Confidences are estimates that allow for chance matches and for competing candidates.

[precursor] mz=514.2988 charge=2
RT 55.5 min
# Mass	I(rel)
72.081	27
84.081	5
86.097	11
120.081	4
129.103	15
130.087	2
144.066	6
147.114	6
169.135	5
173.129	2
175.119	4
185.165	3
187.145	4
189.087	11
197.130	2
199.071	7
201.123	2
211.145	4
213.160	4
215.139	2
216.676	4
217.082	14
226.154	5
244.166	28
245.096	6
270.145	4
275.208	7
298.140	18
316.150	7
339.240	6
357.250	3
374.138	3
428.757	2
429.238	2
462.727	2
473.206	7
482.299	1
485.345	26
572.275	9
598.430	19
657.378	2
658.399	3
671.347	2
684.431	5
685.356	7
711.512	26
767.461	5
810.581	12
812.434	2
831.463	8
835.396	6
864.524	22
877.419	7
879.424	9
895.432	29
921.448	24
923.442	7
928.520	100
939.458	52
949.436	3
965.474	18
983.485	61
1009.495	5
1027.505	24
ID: VPM(+15.99)EVVLPK 0.99
Calculated monoisotopic mass: 1026.5784 Da | Explained intensity: 38% | Bonds covered: 8 of 8
Assignments: [(72.081, "Imm-V"), (84.081, "Imm-K-NH3"), (86.097, "Imm-L/I"), (129.103, "y1-H2O"), (130.087, "y1-NH3"), (147.114, "y1"), (169.135, "a2"), (197.130, "b2"), (226.154, "y2-H2O"), (244.166, "y2"), (339.240, "y3-H2O"), (357.250, "y3"), (374.138, "int(PM(+15.99)E)"), (473.206, "b4"), (482.299, "parent-CH4SO^2"), (572.275, "b5"), (671.347, "b6"), (684.431, "y6"), (685.356, "int(PM(+15.99)EVVL)"), (831.463, "y7"), (864.524, "y8-CH4SO"), (928.520, "y8")]

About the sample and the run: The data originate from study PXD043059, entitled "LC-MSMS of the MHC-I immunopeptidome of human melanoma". The sample was obtained from Homo sapiens. Experimental condition: extract: MHC class I immunoprecipitated peptides. Digestion: none; peptides measured without protease treatment. Mass spectrometer: orbitrap.